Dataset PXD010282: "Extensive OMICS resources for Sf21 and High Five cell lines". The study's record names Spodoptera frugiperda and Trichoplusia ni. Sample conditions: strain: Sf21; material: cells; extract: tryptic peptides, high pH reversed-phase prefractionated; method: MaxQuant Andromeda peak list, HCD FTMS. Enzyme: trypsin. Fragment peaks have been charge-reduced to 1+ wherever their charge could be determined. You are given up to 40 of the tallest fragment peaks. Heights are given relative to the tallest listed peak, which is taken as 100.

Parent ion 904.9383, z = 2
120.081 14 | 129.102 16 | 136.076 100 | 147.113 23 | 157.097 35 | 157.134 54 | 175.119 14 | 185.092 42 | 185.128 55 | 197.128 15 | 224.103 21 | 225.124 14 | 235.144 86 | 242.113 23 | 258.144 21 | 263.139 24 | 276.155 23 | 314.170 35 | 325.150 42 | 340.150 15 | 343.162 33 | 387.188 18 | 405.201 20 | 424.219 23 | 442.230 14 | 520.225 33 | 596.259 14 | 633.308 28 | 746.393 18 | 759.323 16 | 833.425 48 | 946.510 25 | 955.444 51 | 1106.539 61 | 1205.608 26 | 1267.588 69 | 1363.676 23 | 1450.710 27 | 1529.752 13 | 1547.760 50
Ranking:
  AIELDPTNPVYFC[+57.0215]NR, near certain
PTMs: carbamidomethylation on C13
Explained intensity: 33%
Bonds covered: 7 of 14
Species: Spodoptera frugiperda
Neutral mass: 1807.862 Da
Fragment ions: 120.081 [imm(F)]; 136.076 [imm(Y)]; 157.134 [a2]; 175.119 [y1]; 185.128 [b2]; 314.170 [b3]; 596.259 [y4]; 759.323 [y5]; 955.444 [y7]; 1267.588 [y10]